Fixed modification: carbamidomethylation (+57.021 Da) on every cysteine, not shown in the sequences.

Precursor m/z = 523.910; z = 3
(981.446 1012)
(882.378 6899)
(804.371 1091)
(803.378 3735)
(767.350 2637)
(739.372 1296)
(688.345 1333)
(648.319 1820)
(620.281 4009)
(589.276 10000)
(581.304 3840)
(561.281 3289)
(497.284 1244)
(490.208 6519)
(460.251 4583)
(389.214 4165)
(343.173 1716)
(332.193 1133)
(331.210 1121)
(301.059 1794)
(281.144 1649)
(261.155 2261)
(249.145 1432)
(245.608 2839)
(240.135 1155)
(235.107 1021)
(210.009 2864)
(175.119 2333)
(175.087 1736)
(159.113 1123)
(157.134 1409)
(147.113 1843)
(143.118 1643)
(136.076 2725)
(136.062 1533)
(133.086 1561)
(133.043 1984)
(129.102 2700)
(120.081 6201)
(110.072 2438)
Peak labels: 147.11 y1 +K; 261.16 y3 +GG; 332.19 y4 +A; 389.21 y5 +G; 460.25 y6 +A; 620.28 y7 +C; 767.35 y8 +F; 882.38 y9 +D; 981.45 y10 +V; 343.17 b3 +RGE; 490.21 b4 +M(ox); 245.61 b4++; 589.28 b5 +V; 688.35 b6 +V; 803.38 b7 +D; 129.10 y1-H2O; 739.37 b7-CH4SO; 561.28 a5; 120.08 immonium F; 133.04 immonium C(cam)
Putative peptide: RGEM(ox)VVDFCAGAGGK
Confidence in the match: 99%
Explained intensity: 66%; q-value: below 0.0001; Protein match: RsmB/NOP family class I SAM-dependent RNA methyltransferase (sun1, Q0K7A5); Position in protein: 267-281; Species: Cupriavidus necator; Measured neutral mass: 1568.708 Da; Residues the ladder does not order: R1-E3

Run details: The sample was taken from Cupriavidus necator H16. The sample: strain: H16 (DSM 428); genome: GCA_000009285.2; material: whole cells; setting: chemostat steady state; medium: minimal medium, ammonium limitation (fructose carbon source); dilution rate: 0.25 per hour. Protease used: trypsin. Fragmentation: HCD; instrument: Q Exactive HF.